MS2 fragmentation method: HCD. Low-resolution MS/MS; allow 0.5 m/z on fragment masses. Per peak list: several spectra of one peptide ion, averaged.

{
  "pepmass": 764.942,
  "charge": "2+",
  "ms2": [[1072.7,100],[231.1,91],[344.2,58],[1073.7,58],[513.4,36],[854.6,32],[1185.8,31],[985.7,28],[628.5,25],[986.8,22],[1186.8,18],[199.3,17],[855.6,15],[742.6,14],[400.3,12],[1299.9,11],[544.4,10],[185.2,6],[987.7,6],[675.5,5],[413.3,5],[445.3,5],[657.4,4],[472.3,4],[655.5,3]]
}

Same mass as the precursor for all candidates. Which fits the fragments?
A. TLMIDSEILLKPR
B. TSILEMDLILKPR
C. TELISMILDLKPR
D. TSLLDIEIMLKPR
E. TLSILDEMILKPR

Answer: C

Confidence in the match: very high
Assignments:
b2	231.1
b3	344.2
y3	400.3
y4	513.4
b5	544.4
y5	628.5
b6-H2O	657.4
b6	675.5
y7	854.6
y7 M+1	855.6
y8	985.7
y9	1072.7
y9 M+1	1073.7
y10	1185.8
y10 M+1	1186.8